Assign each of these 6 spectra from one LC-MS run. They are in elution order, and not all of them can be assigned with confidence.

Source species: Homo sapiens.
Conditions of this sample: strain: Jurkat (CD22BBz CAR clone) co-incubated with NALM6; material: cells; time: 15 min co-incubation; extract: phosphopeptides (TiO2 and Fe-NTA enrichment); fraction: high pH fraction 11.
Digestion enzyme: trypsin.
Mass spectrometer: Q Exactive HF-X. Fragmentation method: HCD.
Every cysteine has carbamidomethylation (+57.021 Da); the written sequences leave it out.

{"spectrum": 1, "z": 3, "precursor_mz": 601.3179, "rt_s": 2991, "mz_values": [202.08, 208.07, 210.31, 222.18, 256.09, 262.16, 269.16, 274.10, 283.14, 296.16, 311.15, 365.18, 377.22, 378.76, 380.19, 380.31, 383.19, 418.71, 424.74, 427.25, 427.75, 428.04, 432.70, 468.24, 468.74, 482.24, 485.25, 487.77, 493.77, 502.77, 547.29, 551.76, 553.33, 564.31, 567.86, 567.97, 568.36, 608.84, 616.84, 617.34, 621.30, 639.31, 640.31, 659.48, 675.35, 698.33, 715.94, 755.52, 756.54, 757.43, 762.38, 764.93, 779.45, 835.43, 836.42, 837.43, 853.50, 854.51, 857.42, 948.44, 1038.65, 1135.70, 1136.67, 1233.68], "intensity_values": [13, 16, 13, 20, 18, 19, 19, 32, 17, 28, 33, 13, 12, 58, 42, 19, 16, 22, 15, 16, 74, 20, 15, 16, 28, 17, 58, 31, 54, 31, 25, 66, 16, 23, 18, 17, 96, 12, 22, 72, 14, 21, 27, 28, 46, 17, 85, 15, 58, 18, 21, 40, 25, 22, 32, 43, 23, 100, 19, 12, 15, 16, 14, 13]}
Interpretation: GESPPTPPGQPPIS(ph)PK(+4)K(+4)
Match probability: 0.90
Elemental formula: C77H117[2H]8N20O27P; Error: +3.1 ppm; From protein: Phosphatidylinositol 3,4,5-trisphosphate 5-phosphatase 1 (INPP5D, Q92835)
Peak annotations:
mz,ion
256.09,b3-H2O+
274.10,b3+
283.14,PGQ internal
296.16,PPT internal
378.76,y7-H3PO4++
380.19,PPGQ internal
380.31,y3+
383.19,SPPT internal
427.75,y7++
568.36,y11-H3PO4++
608.84,y11-NH3++
617.34,y11++
659.48,y6-H3PO4+
715.94,y14-H3PO4++
764.93,y14++
854.51,y7+
948.44,b10+
1038.65,y10-H3PO4+
1135.70,y11-H3PO4+
1233.68,y11+

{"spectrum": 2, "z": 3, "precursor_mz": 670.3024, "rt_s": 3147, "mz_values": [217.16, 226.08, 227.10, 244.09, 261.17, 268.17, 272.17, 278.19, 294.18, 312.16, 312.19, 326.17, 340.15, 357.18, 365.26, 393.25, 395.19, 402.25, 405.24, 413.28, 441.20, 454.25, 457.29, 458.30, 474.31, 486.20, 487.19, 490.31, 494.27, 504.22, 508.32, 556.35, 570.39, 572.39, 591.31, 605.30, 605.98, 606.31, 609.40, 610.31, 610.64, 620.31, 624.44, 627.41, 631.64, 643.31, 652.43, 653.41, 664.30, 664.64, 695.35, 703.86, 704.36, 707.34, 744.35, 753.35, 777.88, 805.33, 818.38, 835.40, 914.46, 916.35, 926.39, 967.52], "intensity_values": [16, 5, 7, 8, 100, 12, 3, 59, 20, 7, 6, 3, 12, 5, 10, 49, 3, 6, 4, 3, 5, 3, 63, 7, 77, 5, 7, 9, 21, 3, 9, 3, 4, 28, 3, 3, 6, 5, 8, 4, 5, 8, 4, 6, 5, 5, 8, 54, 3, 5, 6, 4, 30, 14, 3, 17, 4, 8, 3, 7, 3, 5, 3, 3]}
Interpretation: QDIM(ox)PEVDK(+4)QSGS(ph)PESR(+6)
Match probability: 0.95
Elemental formula: C71[13C]6H124[2H]4N23O35PS; Error: -0.0 ppm; From protein: Nuclear receptor coactivator 7 (NCOA7, Q8NI08)
Peak annotations:
mz,ion
226.08,b2-H2O+
244.09,b2+
268.17,y2+
326.17,PEV internal
340.15,b3-NH3+
357.18,b3+
405.24,K(+4)QSG internal
441.20,PEVD internal
486.20,b4-H2O+
487.19,b4-NH3+
494.27,y4+
504.22,b4+
591.31,y11-H3PO4++
620.31,y6-H3PO4+
664.30,prec-H2O+++
704.36,y13-H3PO4++
707.34,y7-H3PO4+
744.35,y13-H2O++
753.35,y13++
777.88,y14-H3PO4++
805.33,y7+
835.40,y8-H3PO4+
916.35,y8-NH3+
926.39,b8-H2O+
967.52,y9-H3PO4+

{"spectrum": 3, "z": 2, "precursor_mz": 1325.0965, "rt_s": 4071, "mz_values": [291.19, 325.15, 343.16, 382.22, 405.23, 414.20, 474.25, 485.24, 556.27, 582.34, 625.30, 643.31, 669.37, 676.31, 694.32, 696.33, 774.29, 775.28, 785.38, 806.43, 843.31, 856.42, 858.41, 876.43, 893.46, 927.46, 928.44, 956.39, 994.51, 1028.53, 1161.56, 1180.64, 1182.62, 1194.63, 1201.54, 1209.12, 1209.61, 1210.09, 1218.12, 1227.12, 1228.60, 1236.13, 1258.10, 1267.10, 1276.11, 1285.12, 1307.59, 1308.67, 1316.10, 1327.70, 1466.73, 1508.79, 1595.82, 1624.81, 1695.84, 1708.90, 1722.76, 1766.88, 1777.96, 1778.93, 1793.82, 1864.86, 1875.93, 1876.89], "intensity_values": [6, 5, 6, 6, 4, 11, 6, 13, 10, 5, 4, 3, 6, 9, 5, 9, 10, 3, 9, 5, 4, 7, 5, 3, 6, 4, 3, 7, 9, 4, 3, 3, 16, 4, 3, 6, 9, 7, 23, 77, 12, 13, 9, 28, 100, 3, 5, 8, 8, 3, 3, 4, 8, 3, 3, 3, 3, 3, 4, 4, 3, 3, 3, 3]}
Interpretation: R(+6)QNS(ph)SDS(ph)ISSLNSITSHSSIGSSK(+4)
Match probability: 0.80
Other contenders: R(+6)QNSS(ph)DS(ph)ISSLNSITSHSSIGSSK(+4) - 0.15
These differ only in where the modification sits.
From protein: Neuron navigator 1 (NAV1, Q8NEY1)
Peak annotations (best match):
mz,ion
291.19,b2+
382.22,y4+
405.23,b3+
474.25,b4-H3PO4+
582.34,y6+
669.37,y7+
676.31,b6-H3PO4+
774.29,b6+
806.43,y8+
843.31,b7-H3PO4+
876.43,y9-NH3+
893.46,y9+
956.39,b8-H3PO4+
994.51,y10+
1194.63,y12+
1276.11,prec-H3PO4++
1308.67,y13+
1316.10,prec-H2O++
1508.79,y15+
1595.82,y16+
1708.90,y17+

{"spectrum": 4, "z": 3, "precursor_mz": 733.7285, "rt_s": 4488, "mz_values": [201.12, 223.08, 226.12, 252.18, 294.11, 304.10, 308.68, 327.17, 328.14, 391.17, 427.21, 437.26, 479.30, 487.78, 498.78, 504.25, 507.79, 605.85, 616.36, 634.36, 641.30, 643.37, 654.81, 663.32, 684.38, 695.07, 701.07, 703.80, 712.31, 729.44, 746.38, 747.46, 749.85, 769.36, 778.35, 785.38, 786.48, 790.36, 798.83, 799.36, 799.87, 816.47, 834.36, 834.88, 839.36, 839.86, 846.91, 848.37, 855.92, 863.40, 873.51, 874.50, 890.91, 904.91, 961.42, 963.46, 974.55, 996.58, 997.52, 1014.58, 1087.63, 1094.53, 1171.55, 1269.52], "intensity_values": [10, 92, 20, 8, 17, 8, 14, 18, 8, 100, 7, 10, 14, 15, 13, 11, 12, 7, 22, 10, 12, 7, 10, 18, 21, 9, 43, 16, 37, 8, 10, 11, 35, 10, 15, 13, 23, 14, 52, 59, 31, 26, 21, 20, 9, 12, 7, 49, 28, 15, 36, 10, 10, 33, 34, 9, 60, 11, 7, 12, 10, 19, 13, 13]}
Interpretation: LR(+6)EQTLS(ph)PTITSGLHNIAR(+6)
Match probability: 0.99
Elemental formula: C78[13C]12H156N29O32P; Error: +1.2 ppm; From protein: Protein transport protein Sec31A (SEC31A, O94979)
Peak annotations:
mz,ion
252.18,y2+
308.68,y5++
437.26,y8++
479.30,y4+
487.78,y9++
507.79,b9-H3PO4++
616.36,y5+
634.36,b5+
643.37,y12++
701.07,prec-H3PO4+++
729.44,y6+
747.46,b6+
786.48,y7+
816.47,b7-H3PO4+
873.51,y8+
974.55,y9+
1014.58,b9-H3PO4+
1087.63,y10+
1094.53,b9-H2O+

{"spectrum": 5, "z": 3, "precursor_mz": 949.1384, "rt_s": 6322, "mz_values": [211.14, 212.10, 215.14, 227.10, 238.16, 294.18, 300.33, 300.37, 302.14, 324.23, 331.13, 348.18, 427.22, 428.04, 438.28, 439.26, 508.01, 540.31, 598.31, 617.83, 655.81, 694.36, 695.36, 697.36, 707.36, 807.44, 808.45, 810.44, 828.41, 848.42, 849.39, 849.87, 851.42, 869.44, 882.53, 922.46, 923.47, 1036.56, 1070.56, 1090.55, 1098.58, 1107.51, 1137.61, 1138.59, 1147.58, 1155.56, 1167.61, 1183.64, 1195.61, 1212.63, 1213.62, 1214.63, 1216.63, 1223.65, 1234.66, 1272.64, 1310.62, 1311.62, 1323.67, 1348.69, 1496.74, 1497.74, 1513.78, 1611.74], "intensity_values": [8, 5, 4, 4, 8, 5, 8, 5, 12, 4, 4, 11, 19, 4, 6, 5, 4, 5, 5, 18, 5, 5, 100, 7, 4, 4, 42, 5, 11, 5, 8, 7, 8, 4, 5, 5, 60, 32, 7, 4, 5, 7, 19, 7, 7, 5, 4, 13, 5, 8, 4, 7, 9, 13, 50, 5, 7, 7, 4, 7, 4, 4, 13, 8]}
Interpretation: TAEPLLDK(+4)ES(ph)ISENPTLDLPCSIGR(+6)
Match probability: 0.75
Other contenders: TAEPLLDK(+4)ESIS(ph)ENPTLDLPCSIGR(+6) - 0.25
These differ only in where the modification sits.
From protein: Metal-response element-binding transcription factor 2 (MTF2, Q9Y483)
Peak annotations (best match):
mz,ion
211.14,PL internal
212.10,NP internal
215.14,TL internal
227.10,EP internal
238.16,y2+
302.14,b3+
324.23,PLL internal
331.13,SEN internal
348.18,y6++
427.22,PTLD internal
438.28,y4+
439.26,PLLD internal
540.31,PTLDL internal
598.31,y5+
617.83,y11++
695.36,y6+
808.45,y7+
923.47,y8+
1036.56,y9+
1137.61,y10+
1183.64,b11-H3PO4+
1223.65,y22-H3PO4++
1234.66,y11+
1272.64,y22++
1348.69,y12+
1513.78,b14-H3PO4+
1611.74,b14+

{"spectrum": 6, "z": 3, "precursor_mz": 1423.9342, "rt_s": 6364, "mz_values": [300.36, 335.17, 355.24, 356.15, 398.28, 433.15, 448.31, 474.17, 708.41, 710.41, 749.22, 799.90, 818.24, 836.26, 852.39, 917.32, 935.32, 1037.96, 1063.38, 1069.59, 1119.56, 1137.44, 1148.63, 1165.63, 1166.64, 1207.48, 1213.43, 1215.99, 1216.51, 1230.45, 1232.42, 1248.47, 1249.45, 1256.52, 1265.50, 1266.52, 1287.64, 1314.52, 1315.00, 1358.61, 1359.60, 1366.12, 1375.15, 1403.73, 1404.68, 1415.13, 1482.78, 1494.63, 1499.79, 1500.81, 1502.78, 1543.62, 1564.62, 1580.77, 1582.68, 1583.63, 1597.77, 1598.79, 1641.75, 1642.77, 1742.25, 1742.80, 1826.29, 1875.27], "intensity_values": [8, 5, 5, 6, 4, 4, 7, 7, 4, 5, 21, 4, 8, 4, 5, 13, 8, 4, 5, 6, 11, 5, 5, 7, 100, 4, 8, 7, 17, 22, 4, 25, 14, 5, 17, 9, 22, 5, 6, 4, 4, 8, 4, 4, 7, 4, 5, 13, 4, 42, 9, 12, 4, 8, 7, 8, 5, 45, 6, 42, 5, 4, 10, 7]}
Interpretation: DEAS(ph)S(ph)VTR(+6)ELDEHELDYDEEVPEEPAPAVQEDEAEK(+4)
Match probability: 0.30
Other contenders: DEAS(ph)SVT(ph)R(+6)ELDEHELDYDEEVPEEPAPAVQEDEAEK(+4) - 0.10; DEASS(ph)VT(ph)R(+6)ELDEHELDYDEEVPEEPAPAVQEDEAEK(+4) - 0.05; DEAS(ph)SVTR(+6)ELDEHELDY(ph)DEEVPEEPAPAVQEDEAEK(+4) - 0.05
These differ only in where the modification sits.
Peak annotations (best match):
mz,ion
852.39,y7+
1119.56,y10+
1215.99,b20-H3PO4++
1265.50,b21-H3PO4++
1287.64,y12+
1314.52,b21++
1642.77,y15+